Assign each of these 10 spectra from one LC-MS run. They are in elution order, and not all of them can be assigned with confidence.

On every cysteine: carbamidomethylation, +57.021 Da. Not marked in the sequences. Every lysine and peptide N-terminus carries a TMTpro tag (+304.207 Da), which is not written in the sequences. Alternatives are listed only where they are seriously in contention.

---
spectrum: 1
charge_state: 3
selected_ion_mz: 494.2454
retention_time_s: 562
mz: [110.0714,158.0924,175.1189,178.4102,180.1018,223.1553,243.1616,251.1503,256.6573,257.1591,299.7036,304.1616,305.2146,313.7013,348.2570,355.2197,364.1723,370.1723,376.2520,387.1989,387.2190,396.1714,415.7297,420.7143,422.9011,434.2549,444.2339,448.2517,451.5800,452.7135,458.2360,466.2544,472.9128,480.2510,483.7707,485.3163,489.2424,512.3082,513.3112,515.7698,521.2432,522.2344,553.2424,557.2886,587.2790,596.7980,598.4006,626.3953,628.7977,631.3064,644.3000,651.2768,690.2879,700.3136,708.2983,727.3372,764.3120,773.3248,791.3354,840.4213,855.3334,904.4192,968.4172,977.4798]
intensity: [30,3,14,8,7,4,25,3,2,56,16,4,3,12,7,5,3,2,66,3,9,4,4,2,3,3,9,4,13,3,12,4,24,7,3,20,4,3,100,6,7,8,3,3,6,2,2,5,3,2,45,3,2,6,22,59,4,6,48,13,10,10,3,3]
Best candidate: not identified

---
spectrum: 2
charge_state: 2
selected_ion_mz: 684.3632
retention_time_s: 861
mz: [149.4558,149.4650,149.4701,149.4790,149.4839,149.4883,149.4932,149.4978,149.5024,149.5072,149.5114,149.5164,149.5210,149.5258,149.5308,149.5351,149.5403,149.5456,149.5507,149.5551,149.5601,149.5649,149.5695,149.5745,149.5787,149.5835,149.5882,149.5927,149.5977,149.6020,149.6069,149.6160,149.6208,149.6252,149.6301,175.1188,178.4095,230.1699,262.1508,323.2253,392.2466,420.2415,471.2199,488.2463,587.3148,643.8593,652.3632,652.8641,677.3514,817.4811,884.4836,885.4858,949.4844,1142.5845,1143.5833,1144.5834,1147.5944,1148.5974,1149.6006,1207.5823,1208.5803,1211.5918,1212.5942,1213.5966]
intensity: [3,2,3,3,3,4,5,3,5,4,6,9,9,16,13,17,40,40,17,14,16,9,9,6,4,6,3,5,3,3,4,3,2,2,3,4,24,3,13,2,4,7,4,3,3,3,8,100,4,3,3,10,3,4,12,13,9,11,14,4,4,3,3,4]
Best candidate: DLM[Oxidation]TVPESR
Confidence: 90%
Precursor error: +2.3 ppm; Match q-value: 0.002; Taxon: Homo sapiens
Assigned peaks: 175.1188 [y1], 262.1508 [y2], 392.2466 [a1], 420.2415 [b1], 471.2199 [y4-NH3], 488.2463 [y4], 587.3148 [y5], 652.3632 [a3], 884.4836 [y8-CH4SO]

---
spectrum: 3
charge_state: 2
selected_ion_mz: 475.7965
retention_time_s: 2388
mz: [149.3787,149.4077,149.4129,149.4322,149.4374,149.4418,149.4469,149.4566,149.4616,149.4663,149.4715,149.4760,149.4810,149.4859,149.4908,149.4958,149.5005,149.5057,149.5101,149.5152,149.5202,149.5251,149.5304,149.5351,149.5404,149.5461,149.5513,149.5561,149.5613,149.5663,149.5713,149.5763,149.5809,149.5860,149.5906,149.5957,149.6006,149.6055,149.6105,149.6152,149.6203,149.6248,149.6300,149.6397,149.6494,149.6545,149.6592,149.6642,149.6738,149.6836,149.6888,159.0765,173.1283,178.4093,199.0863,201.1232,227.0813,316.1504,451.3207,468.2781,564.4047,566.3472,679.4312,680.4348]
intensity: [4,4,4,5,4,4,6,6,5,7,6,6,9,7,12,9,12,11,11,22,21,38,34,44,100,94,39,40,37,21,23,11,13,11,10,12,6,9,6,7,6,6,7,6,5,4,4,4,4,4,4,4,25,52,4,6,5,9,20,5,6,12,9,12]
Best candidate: no confident match

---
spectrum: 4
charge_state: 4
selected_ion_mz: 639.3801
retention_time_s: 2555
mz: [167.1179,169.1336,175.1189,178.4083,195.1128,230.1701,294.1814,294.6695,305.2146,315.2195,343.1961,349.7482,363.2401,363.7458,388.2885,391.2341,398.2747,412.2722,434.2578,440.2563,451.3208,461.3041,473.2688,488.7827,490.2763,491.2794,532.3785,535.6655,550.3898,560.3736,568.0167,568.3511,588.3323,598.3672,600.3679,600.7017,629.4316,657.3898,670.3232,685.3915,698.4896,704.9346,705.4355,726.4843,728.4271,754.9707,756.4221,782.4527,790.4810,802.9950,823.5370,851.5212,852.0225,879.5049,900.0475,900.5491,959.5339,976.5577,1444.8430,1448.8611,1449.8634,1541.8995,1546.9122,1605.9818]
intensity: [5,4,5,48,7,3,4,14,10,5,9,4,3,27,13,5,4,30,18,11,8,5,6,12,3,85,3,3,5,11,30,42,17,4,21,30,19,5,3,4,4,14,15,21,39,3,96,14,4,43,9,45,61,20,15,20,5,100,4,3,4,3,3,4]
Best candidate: EGPPAPPPVKPPPSPVNIR
Confidence: 99%
Precursor error: -0.6 ppm; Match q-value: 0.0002; Taxon: Homo sapiens
Assigned peaks: 167.1179 [internal-PP-CO], 175.1189 [y1], 195.1128 [internal-PP], 294.1814 [internal-PPV], 305.2146 [whole tag], 391.2341 [internal-PPPV], 434.2578 [b1], 440.2563 [y8++], 473.2688 [b2-H2O], 488.7827 [y9++], 491.2794 [b2], 532.3785 [internal-VK], 535.6655 [y12+++], 568.0167 [y13+++], 568.3511 [y13+++ isotope], 588.3323 [b3], 598.3672 [y5], 600.3679 [y14+++], 600.7017 [y14+++ isotope], 629.4316 [internal-PVK], 657.3898 [a4], 685.3915 [b4], 704.9346 [y10++], 705.4355 [y10++ isotope], 726.4843 [internal-PPVK], 728.4271 [a5], 756.4221 [b5], 782.4527 [y7], 802.9950 [y12++], 823.5370 [internal-PPPVK], 851.5212 [y13++], 852.0225 [y13++ isotope], 879.5049 [y8], 900.0475 [y14++], 900.5491 [y14++ isotope], 959.5339 [y9-NH3], 976.5577 [y9]

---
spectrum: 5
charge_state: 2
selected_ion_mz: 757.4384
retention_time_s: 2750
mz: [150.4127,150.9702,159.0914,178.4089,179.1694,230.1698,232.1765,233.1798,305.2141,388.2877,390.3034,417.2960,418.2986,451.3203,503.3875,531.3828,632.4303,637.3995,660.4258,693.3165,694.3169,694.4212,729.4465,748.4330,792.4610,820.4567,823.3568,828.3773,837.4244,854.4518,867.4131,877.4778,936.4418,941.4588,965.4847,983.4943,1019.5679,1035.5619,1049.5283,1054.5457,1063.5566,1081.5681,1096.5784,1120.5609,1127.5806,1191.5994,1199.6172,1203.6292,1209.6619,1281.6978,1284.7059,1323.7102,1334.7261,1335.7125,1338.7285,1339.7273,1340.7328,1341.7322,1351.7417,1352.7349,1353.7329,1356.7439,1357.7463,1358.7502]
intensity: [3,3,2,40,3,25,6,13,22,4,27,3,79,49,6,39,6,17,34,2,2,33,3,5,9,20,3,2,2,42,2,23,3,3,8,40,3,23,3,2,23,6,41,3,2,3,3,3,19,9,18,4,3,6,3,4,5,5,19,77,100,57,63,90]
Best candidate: LIECGWK
Confidence: 99%
Precursor error: +0.2 ppm; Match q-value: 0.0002; Taxon: Homo sapiens
Assigned peaks: 159.0914 [W immonium], 305.2141 [whole tag], 390.3034 [a1], 418.2986 [b1], 451.3203 [y1], 503.3875 [a2], 531.3828 [b2], 632.4303 [a3], 637.3995 [y2], 660.4258 [b3], 694.4212 [y3], 748.4330 [p-H2O++], 792.4610 [a4], 820.4567 [b4], 837.4244 [y4-NH3], 854.4518 [y4], 877.4778 [b5], 965.4847 [y5-H2O], 983.4943 [y5], 1035.5619 [a6], 1063.5566 [b6], 1096.5784 [y6]

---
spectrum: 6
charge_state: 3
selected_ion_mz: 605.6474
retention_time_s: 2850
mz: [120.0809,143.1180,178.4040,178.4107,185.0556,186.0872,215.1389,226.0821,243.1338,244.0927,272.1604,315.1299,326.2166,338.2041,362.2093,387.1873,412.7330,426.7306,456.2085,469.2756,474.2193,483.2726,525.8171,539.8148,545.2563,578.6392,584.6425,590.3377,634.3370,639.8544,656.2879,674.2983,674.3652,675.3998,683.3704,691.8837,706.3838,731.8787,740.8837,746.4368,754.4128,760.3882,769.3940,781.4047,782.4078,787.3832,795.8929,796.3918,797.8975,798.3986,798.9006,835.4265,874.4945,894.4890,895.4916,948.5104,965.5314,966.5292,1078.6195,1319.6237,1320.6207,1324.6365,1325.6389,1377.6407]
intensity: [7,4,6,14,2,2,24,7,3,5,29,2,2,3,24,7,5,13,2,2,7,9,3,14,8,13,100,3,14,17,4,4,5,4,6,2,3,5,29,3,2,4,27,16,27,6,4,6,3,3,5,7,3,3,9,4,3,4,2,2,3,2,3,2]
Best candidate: none found

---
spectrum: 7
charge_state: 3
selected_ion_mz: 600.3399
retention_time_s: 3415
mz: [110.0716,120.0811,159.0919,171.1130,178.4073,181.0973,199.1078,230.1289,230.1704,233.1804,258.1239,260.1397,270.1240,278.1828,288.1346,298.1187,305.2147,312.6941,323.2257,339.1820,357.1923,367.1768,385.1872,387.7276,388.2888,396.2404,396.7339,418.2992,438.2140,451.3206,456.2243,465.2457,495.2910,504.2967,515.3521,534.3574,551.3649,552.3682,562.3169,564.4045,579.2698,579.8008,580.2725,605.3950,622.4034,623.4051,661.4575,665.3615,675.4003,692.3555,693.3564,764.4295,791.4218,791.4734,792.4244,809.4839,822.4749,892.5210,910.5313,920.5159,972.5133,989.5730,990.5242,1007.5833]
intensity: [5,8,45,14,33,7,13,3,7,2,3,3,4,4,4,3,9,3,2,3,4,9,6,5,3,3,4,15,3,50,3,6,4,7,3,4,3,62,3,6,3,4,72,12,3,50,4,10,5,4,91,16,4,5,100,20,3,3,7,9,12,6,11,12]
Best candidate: CDLVPTWATK
Confidence: 99%
Precursor error: +1.9 ppm; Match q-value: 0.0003; Taxon: Homo sapiens
Assigned peaks: 159.0919 [W immonium], 171.1130 [internal-PT-CO], 181.0973 [internal-PT-H2O], 199.1078 [internal-PT], 230.1289 [internal-WA-CO], 258.1239 [internal-WA], 260.1397 [internal-TW-CO], 270.1240 [internal-TW-H2O], 288.1346 [internal-TW], 305.2147 [whole tag], 367.1768 [internal-PTW-H2O], 385.1872 [internal-PTW], 396.2404 [y4-H2O++], 396.7339 [y4-NH3++], 451.3206 [y1], 456.2243 [internal-PTWA], 465.2457 [b1], 495.2910 [y6-H2O++], 504.2967 [y6++], 534.3574 [y2-H2O], 552.3682 [y2], 580.2725 [b2], 605.3950 [y3-H2O], 623.4051 [y3], 665.3615 [a3], 693.3564 [b3], 764.4295 [a4], 791.4734 [y4-H2O], 792.4244 [b4], 809.4839 [y4], 892.5210 [y5-H2O], 910.5313 [y5], 972.5133 [b6-H2O], 989.5730 [y6-H2O], 990.5242 [b6], 1007.5833 [y6]

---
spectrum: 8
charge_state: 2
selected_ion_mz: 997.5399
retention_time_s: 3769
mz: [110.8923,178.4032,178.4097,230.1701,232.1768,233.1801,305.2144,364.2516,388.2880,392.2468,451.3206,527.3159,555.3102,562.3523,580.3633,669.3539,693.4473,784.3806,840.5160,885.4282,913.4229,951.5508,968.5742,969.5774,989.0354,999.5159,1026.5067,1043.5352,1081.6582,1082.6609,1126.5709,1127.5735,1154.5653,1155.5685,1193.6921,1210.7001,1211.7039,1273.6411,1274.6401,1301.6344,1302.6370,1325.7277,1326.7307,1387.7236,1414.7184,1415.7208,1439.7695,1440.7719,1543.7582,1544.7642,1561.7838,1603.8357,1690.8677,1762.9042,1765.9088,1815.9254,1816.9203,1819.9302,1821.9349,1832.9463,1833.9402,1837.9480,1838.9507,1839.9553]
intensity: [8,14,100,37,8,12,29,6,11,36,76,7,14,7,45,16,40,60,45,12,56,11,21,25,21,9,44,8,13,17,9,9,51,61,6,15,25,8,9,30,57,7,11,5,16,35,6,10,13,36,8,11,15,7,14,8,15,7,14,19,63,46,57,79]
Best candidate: SYNDELQFLEK
Confidence: 99%
Precursor error: -0.1 ppm; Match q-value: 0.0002; Taxon: Homo sapiens
Assigned peaks: 305.2144 [whole tag], 364.2516 [a1], 392.2468 [b1], 451.3206 [y1], 527.3159 [a2], 555.3102 [b2], 562.3523 [y2-H2O], 580.3633 [y2], 669.3539 [b3], 693.4473 [y3], 784.3806 [b4], 840.5160 [y4], 885.4282 [a5], 913.4229 [b5], 951.5508 [y5-NH3], 968.5742 [y5], 969.5774 [y5 isotope], 989.0354 [p-NH3++], 1026.5067 [b6], 1081.6582 [y6], 1082.6609 [y6 isotope], 1126.5709 [a7], 1127.5735 [a7 isotope], 1154.5653 [b7], 1155.5685 [b7 isotope], 1210.7001 [y7], 1273.6411 [a8], 1274.6401 [a8 isotope], 1301.6344 [b8], 1325.7277 [y8], 1414.7184 [b9], 1439.7695 [y9], 1543.7582 [b10]

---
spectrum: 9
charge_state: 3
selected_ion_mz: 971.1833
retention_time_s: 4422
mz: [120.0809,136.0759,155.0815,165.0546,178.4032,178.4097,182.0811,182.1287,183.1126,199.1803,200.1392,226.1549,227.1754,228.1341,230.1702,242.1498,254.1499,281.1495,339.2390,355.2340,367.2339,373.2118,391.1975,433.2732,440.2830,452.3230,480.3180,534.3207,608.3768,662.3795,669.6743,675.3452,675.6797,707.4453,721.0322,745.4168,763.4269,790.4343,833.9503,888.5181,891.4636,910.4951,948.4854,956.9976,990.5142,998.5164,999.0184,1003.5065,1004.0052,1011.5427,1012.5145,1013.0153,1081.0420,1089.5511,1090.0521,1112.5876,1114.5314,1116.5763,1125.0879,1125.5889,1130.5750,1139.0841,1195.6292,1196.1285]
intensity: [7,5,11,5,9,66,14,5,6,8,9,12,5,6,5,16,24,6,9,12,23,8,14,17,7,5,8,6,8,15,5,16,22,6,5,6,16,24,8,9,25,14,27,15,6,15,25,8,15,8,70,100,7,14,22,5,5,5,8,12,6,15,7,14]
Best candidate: none found

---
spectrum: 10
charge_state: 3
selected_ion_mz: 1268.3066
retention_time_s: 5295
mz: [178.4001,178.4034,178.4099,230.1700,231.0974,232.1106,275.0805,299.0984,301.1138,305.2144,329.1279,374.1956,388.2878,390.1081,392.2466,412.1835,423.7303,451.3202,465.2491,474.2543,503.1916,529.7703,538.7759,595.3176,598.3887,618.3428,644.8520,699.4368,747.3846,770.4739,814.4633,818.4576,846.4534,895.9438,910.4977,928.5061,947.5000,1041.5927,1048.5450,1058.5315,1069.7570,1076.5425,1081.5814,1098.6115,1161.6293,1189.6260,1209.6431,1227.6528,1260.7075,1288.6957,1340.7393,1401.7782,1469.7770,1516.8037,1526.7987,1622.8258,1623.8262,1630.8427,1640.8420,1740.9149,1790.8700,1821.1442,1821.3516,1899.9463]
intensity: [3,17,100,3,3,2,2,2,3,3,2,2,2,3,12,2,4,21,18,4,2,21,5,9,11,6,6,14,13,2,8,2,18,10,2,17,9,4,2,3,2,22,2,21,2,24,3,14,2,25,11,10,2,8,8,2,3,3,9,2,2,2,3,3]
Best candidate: SPEEVTELVLDNCLCVNGEIEGLNDTFK
Confidence: 99%
Precursor error: +1.1 ppm; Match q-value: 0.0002; Taxon: Homo sapiens
Assigned peaks: 231.0974 [internal-TE], 275.0805 [internal-NC], 301.1138 [internal-NGE], 305.2144 [whole tag], 390.1081 [internal-DNC], 392.2466 [b1], 451.3202 [y1], 503.1916 [internal-LDNC], 598.3887 [y2], 618.3428 [b3], 699.4368 [y3], 747.3846 [b4], 814.4633 [y4], 818.4576 [a5], 846.4534 [b5], 910.4977 [y5-H2O], 928.5061 [y5], 947.5000 [b6], 1041.5927 [y6], 1048.5450 [a7], 1058.5315 [b7-H2O], 1076.5425 [b7], 1081.5814 [y7-NH3], 1098.6115 [y7], 1161.6293 [a8], 1189.6260 [b8], 1209.6431 [y8-H2O], 1227.6528 [y8], 1260.7075 [a9], 1288.6957 [b9], 1340.7393 [y9], 1401.7782 [b10], 1469.7770 [y10], 1516.8037 [b11], 1526.7987 [y11], 1622.8258 [y12-H2O], 1623.8262 [y12-NH3], 1630.8427 [b12], 1640.8420 [y12], 1790.8700 [b13], 1899.9463 [y14]

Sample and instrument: This sample is of Homo sapiens origin. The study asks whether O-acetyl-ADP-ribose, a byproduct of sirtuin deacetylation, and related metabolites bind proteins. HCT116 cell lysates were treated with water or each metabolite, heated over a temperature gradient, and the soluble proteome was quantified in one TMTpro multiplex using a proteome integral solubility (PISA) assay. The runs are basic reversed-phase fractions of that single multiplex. Conditions of this sample: strain: HCT116; material: cell lysate; extract: soluble fraction after 48-58 °C heat gradient; multiplexed treatments: water control, O-acetyl-ADP-ribose, ADP-ribose, nicotinamide, NAD, AMP (1 mM each). Digestion protease: trypsin. Fragment spectra were generated by HCD and measured on Orbitrap Fusion Lumos.